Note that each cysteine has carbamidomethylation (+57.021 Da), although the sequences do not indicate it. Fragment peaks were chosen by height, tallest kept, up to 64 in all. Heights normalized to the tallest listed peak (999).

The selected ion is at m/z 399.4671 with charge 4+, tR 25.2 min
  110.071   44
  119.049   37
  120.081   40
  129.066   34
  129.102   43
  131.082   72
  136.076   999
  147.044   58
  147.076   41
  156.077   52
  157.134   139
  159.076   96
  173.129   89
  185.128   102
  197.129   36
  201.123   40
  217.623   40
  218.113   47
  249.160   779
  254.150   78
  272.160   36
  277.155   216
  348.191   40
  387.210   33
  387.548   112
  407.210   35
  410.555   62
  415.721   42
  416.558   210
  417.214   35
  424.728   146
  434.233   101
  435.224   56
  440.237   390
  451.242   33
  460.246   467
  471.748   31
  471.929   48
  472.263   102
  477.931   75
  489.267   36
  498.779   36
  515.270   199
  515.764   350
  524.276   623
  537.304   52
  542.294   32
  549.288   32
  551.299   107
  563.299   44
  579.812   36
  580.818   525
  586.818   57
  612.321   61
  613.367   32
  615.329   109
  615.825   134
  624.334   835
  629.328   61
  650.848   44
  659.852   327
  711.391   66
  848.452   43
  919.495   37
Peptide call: YLASLQAHVRTHAGA
Confidence: 0.99
Modified residues: none | Elemental formula: C70H111N23O20 | Theoretical neutral mass: 1593.8376 Da | Precursor mass error: +1.1 ppm | Explained intensity: 86% | Bond coverage: 11 of 14 | Residues whose order the peaks leave open: R10-H12, G14-A15
Peak annotations: 110.071 is imm. H; 129.066 is y2-H2O; 131.082 is int AS-CO; 136.076 is imm. Y; 147.076 is y2; 157.134 is int LA-CO; 159.076 is int AS; 173.129 is int SL-CO; 185.128 is int LA; 201.123 is int SL; 218.113 is y3; 249.160 is a2; 254.150 is int LAS-H2O; 272.160 is int LAS; 277.155 is b2; 348.191 is b3; 387.548 is y11+++; 415.721 is y8-H2O++; 416.558 is y12+++; 417.214 is b4-H2O; 424.728 is y8++; 435.224 is b4; 440.237 is y13+++; 451.242 is y9-H2O++; 460.246 is y9++; 477.931 is y14+++; 515.270 is y10-H2O++; 515.764 is y10-NH3++; 524.276 is y10++; 580.818 is y11++; 612.321 is y6; 615.329 is y12-H2O++; 615.825 is y12-NH3++; 624.334 is y12++; 650.848 is y13-H2O++; 659.852 is y13++; 711.391 is y7; 848.452 is y8

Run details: Recorded for this sample: run type: standard. Fragmented using HCD. The sample consists of synthetic peptides.